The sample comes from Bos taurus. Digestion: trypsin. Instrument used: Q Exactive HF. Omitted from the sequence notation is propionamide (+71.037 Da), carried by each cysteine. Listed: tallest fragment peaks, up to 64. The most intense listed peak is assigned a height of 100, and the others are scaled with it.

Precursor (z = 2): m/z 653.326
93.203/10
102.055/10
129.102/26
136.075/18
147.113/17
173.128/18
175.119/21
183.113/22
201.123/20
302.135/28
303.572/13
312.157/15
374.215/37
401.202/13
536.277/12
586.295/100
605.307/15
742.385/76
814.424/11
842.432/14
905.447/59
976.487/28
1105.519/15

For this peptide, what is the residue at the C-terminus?
Residue: arginine (R).

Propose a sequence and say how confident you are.
VTEAYGVPDAGAR (prob. 0.99)

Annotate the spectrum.
102.06 Imm-E | 136.08 Imm-Y | 173.13 a2 | 175.12 y1 | 183.11 b2-H2O | 201.12 b2 | 302.14 int TEA | 312.16 b3-H2O | 374.22 y4 | 401.20 b4 | 586.30 y6 | 742.39 y8 | 905.45 y9 | 976.49 y10 | 1105.52 y11

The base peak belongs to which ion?
It is y6 at m/z 586.295: the last 6 residues (PDAGAR), charge 1+.

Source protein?
Acid sphingomyelinase-like phosphodiesterase (SMPDL3B, A6QQN6), residues 361 to 373.